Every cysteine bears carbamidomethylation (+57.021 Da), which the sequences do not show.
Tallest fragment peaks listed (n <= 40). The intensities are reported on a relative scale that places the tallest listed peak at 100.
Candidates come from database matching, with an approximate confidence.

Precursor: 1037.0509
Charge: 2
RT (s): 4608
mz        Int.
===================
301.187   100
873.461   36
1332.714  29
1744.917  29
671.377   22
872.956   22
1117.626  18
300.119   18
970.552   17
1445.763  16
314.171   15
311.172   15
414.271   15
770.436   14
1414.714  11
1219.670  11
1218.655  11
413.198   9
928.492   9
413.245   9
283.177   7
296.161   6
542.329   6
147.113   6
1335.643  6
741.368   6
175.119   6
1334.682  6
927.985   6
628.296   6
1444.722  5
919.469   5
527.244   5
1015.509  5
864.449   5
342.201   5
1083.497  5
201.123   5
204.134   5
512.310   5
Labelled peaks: 147.113 y1, 201.123 b2, 204.134 y2, 283.177 y3-H2O, 300.119 internal-PSD, 301.187 y3, 311.172 b3-H2O, 342.201 internal-LVE, 414.271 y4, 527.244 internal-PSDIN, 542.329 y5, 628.296 b6, 671.377 y6, 741.368 b7, 770.436 y7, 864.449 y16-NH3²⁺, 872.956 y16²⁺, 873.461 y16²⁺+i, 927.985 y17-H2O²⁺, 928.492 y17-H2O²⁺+i, 970.552 y9, 1117.626 y10, 1218.655 y11, 1332.714 y12, 1744.917 y16
Top hit: ISQPSDINTFSLVEQLPGK
Confidence in the match: 99%
Modified residues: none | Share of listed intensity explained: 77% | Cleavages seen: 14 of 18 | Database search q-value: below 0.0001 | Taxon: Homo sapiens | Order taken from the database: I1-S2, P4-D6, S11-L12

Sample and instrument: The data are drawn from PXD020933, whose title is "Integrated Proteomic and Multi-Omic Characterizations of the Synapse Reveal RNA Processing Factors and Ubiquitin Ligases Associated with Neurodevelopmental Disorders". The study's record names Homo sapiens and Mus musculus. Sample conditions: strain: hiPSC-derived induced neurons; material: induced neurons; time: 3 weeks; extract: postsynaptic density fraction. Enzymatic digestion was performed using trypsin. Spectra were acquired by HCD fragmentation; the instrument was Q Exactive.